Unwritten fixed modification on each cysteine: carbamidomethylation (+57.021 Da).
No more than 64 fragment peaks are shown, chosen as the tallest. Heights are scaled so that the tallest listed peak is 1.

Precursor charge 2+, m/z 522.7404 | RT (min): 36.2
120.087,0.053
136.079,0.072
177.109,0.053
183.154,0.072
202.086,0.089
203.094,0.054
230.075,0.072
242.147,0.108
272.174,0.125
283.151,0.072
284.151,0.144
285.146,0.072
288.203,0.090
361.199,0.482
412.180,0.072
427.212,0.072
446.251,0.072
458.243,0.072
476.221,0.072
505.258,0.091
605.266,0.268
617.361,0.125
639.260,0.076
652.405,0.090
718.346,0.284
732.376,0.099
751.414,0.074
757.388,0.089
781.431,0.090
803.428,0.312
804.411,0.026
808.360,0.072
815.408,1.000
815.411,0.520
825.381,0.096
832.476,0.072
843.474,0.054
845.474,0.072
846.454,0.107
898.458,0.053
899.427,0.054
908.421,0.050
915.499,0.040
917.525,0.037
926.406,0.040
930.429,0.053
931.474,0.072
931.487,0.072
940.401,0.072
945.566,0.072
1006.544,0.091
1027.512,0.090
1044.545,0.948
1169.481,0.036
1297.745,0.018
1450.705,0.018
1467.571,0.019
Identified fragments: y2 = 361.199, y3 = 476.221, y4 = 605.266, y5 = 718.346, y6 = 815.408, y7 = 930.429, b2 = 230.075, a2 = 202.086
Assignment: NDPIEDWR
ID confidence: 99%
Runners-up: n/a
Modifications: none
Formula: C45H65N13O16
Monoisotopic mass: 1043.4672 Da
Error: -0.9 ppm
Matched intensity: 31%
Bond coverage: 6 of 7
Observed mass: 1043.466 Da
Order not fixed by the main ion series: W7-R8

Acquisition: Digested with trypsin.